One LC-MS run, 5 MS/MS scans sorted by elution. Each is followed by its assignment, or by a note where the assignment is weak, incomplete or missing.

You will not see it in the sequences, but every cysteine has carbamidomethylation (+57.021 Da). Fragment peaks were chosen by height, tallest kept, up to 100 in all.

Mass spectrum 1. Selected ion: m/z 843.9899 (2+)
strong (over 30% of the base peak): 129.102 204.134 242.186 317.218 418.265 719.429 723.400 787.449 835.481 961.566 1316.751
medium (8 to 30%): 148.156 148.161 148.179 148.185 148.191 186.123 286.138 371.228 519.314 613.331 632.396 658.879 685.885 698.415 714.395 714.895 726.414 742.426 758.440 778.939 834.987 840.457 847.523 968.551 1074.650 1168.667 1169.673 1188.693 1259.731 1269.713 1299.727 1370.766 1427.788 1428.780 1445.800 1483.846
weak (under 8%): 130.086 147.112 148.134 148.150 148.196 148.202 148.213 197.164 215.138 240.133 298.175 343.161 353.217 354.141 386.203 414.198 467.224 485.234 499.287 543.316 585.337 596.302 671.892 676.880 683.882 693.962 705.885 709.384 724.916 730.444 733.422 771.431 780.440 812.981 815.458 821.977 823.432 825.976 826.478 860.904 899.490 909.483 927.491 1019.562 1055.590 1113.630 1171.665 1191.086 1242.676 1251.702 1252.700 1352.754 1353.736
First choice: LKEGANINKSLTTLGK
Match confidence: 0.99
Also possible: none
Mods: none
Measured neutral mass: 1685.965 Da
Ion assignments: 129.102 [y1-H2O] | 130.086 [y1-NH3] | 147.112 [y1] | 186.123 [y2-H2O] | 204.134 [y2] | 215.138 [int. LT] | 242.186 [b2] | 317.218 [y3] | 353.217 [b3-H2O] | 371.228 [b3] | 386.203 [int. KEGA] | 418.265 [y4] | 499.287 [b5] | 519.314 [y5] | 585.337 [a6] | 596.302 [b6-NH3] | 613.331 [b6] | 632.396 [y6] | 658.879 [y13^2+] | 676.880 [b13-H2O^2+] | 685.885 [b13^2+] | 698.415 [a7] | 709.384 [b7-NH3] | 714.395 [y14-H2O^2+] | 714.895 [y14-H2O^2+ isotope] | 719.429 [y7] | 723.400 [y14^2+] | 726.414 [b7] | 733.422 [b14-H2O^2+] | 742.426 [b14^2+] | 778.939 [y15-NH3^2+] | 787.449 [y15^2+] | 823.432 [b8-NH3] | 834.987 [prec-H2O^2+] | 835.481 [prec-NH3^2+] | 840.457 [b8] | 847.523 [y8] | 961.566 [y9] | 968.551 [b9] | 1055.590 [b10] | 1074.650 [y10] | 1168.667 [b11] | 1169.673 [b11 isotope] | 1171.665 [y11-NH3] | 1188.693 [y11] | 1251.702 [b12-H2O] | 1252.700 [b12-H2O isotope] | 1259.731 [y12] | 1269.713 [b12] | 1299.727 [y13-NH3] | 1316.751 [y13] | 1352.754 [b13-H2O] | 1353.736 [b13-NH3] | 1370.766 [b13] | 1427.788 [y14-H2O] | 1428.780 [y14-H2O isotope] | 1445.800 [y14] | 1483.846 [b14]

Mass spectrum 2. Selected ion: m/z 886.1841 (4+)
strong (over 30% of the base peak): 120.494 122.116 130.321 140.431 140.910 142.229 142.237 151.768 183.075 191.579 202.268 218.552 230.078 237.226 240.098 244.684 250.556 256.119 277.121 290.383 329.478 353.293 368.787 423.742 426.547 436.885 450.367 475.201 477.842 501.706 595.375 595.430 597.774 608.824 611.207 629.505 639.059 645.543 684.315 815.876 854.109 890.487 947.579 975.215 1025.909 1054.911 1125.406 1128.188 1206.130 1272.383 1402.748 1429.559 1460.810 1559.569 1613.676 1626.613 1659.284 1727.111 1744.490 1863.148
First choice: none found
Measured neutral mass: 3540.707 Da

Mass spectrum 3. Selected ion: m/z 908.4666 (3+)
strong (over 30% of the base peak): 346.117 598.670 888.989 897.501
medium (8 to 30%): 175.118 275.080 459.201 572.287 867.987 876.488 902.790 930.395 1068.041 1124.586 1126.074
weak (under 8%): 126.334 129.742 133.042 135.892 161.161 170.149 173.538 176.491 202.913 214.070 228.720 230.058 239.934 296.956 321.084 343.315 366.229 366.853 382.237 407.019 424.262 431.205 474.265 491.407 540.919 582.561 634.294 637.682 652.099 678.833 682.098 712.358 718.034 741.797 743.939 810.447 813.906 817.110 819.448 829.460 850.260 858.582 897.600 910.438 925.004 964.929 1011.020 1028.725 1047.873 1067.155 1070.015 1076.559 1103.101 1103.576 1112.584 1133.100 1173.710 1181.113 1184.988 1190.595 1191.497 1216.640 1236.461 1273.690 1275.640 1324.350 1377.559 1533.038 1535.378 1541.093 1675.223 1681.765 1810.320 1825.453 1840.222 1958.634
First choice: CNAIINEDPNARLIRELQEEVAR
Match confidence: 0.90
Also possible: none
Mods: only the fixed ones
Measured neutral mass: 2722.378 Da
Ion assignments: 133.042 [a1] | 175.118 [y1] | 275.080 [b2] | 346.117 [b3] | 431.205 [a4] | 459.201 [b4] | 474.265 [y4] | 572.287 [b5] | 817.110 [y21^3+] | 888.989 [y15-NH3^2+] | 897.501 [y15^2+] | 902.790 [prec-NH3^3+] | 930.395 [b8] | 1011.020 [y17-NH3^2+] | 1068.041 [y18-NH3^2+] | 1076.559 [y18^2+] | 1124.586 [y19-NH3^2+] | 1133.100 [y19^2+] | 1181.113 [y20-NH3^2+] | 1216.640 [y21-NH3^2+]

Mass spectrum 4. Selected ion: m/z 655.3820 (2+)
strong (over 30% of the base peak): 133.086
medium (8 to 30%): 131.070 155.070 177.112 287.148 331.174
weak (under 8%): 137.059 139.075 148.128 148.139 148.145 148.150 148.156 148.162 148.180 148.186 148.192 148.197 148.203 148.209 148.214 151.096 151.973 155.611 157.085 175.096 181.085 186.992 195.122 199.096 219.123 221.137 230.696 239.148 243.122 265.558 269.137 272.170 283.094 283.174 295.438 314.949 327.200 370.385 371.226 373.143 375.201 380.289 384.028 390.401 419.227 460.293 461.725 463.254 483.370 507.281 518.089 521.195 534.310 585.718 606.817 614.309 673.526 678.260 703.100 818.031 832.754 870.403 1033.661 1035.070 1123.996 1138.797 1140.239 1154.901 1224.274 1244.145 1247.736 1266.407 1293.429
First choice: no reliable match
Measured neutral mass: 1308.749 Da

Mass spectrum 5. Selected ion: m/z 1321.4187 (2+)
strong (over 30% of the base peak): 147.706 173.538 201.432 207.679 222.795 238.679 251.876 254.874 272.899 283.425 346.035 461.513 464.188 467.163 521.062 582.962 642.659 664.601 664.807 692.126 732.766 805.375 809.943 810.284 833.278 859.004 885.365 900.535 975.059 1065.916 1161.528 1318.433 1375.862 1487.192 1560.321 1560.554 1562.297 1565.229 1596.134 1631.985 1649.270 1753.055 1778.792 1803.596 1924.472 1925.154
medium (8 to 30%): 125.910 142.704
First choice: unassigned
Measured neutral mass: 2640.823 Da

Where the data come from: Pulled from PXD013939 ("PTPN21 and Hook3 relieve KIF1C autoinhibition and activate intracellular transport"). Sample origin: Homo sapiens. Purified KIF1C-GFP (with or without PTPN21-FERM) crosslinked with BS3 or EDC/sulfo-NHS, quenched, reduced, alkylated, trypsin digested, C18 stage-tip desalted; nano LC-MS/MS on Orbitrap Fusion, HCD, top speed mode. Sample details: material: purified recombinant KIF1C-GFP; treatment: none (KIF1C alone); salt: 150 mM NaCl. Protease for the digest: trypsin. Which instrument? Orbitrap Fusion.